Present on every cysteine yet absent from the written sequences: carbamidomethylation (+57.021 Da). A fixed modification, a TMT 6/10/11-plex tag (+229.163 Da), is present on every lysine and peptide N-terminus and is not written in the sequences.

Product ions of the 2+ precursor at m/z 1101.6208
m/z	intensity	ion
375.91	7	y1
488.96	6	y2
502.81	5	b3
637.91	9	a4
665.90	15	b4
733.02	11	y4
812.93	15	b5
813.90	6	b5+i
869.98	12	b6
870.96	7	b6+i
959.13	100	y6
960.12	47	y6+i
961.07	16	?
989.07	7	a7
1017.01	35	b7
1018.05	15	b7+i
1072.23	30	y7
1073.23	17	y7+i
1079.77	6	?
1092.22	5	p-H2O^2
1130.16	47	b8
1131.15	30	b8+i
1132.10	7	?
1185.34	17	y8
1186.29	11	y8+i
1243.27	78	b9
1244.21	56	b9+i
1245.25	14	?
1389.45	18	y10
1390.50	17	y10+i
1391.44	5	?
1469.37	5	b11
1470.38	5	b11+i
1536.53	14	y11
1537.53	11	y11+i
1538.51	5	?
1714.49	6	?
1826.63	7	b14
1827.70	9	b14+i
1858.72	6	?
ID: DTGYFGFLLPEMLIK
Match confidence: firm
Not ruled out: -
Formula: C100[13C]8H166N18[15N]2O26S
Theoretical neutral mass: 2201.2212 Da
Mass error: +2.7 ppm
Bonds covered: 10 of 14
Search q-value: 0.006
Protein match: Carboxypeptidase A6 (CPA6, Q8N4T0)
Protein positions: 401-415
Species: Homo sapiens
Order not shown by the fragments: D1-G3, P10-E11, M12-L13

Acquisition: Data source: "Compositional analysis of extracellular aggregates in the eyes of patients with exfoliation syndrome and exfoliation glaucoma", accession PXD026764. The material is from Homo sapiens. Sample details: material: lens capsule; fraction: 40% acetonitrile elution step. Proteolytic enzyme: trypsin. The fragmentation method was CID, and the measurements were made on Orbitrap Fusion. Expect fragment mass errors of up to 0.5 m/z.